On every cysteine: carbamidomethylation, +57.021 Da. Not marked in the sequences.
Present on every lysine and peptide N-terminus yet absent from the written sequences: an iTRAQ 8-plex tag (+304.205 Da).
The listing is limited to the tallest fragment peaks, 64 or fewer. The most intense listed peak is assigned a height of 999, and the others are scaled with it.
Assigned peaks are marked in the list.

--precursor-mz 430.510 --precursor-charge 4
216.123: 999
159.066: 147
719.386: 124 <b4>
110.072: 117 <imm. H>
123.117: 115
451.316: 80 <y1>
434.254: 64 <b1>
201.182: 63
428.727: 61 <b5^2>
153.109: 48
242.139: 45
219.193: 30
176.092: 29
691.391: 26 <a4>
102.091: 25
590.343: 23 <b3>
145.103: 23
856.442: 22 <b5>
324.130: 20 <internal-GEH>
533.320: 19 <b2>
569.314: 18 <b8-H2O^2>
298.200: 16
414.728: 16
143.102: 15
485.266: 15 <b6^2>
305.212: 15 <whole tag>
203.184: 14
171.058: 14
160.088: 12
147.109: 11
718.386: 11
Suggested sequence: EVGEHLVSIK, very strong
Formula: C63[13C]14H131N19[15N]2O22
Calculated mass: 1718.0188 Da
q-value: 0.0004
Source protein: Filamin-B (Flnb, Q80X90)
Species: Mus musculus
Stretches of unproven order: V7-I9

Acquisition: The sample was prepared from Mus musculus. Sample details: material: cultured fibroblast cells; time: 24 h treatment; medium: DMEM with 10% fetal bovine serum; mixed in run: normal NIH-3T3 and Ras-transformed NIH-3T3 cells treated with vehicle (DMSO), geldanamycin, PU-H71 or pochoxime A. Peptides were produced with trypsin as the protease. Instrument | TripleTOF 5600.